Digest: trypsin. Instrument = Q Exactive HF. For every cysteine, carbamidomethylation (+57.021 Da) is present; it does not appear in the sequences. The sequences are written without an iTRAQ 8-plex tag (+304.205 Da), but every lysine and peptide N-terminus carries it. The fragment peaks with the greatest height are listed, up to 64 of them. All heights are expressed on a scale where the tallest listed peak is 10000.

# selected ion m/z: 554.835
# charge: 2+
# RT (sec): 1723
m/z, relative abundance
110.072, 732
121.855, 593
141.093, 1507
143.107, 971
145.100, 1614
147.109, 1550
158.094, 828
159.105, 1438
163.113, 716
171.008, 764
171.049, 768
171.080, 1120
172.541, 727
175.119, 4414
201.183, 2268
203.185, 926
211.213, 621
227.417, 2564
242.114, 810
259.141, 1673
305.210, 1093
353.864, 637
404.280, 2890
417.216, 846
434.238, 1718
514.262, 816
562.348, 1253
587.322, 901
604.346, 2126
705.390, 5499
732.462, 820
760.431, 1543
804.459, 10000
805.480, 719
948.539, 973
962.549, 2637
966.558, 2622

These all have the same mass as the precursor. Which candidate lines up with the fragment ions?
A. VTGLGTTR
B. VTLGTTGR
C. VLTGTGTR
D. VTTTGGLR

A = VTGLGTTR.

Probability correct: 99%
Peak identities:
- 158.094: y1-NH3
- 175.119: y1
- 259.141: y2-NH3
- 404.280: b1
- 417.216: y4-NH3
- 434.238: y4
- 562.348: b3
- 587.322: y6-NH3
- 604.346: y6
- 705.390: y7
- 732.462: b5